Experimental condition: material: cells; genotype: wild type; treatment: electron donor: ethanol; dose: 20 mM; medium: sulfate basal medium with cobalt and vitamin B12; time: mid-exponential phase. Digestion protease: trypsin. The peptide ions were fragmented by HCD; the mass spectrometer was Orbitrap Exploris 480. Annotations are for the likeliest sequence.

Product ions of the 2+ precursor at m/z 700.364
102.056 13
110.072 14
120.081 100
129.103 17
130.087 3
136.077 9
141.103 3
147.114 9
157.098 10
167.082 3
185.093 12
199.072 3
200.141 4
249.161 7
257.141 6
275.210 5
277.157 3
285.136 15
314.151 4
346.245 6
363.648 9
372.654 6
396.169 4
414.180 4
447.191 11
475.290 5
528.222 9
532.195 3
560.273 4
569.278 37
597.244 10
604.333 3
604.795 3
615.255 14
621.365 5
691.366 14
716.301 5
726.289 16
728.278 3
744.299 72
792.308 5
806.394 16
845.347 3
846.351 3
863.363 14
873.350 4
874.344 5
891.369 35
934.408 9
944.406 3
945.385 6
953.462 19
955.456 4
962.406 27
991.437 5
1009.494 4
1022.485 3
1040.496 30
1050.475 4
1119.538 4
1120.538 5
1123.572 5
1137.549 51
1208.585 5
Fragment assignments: 147.11 (y1 +K) | 621.37 (y5) | 1123.57 (y10) | 277.16 (b2 +YL) | 129.10 (y1-H2O) | 130.09 (y1-NH3) | 604.33 (y5-NH3) | 249.16 (a2) | 691.37 (precursor-H2O²⁺) | 102.06 (imm(E)) | 136.08 (imm(Y))
Match: YLNSAETPIYTK
Match probability: 0.90
Other possibilities: none in contention
Modifications: none | Explained intensity: 12% | Cleavages seen: 3 of 11 | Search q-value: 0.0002 | From protein: DNA primase (dnaG, A0A4P6HQK6) | Neutral mass: 1398.713 Da | Order not fixed by the main ion series: Y1-L2, N3-T7, P8-T11
Further peaks fit a co-eluting peptide: HFENSEFAPSFDSEEAKK/3 at m/z 700.32, with 275.21 (y2) | 285.14 (b2) | 346.25 (y3) | 414.18 (b3) | 475.29 (y4) | 528.22 (b4) | 615.26 (b5) | 744.30 (b6) | 806.39 (y7) | 891.37 (b7) | 953.46 (y8) | 962.41 (b8) | 1040.50 (y9) | 1137.55 (y10) | 1208.59 (y11)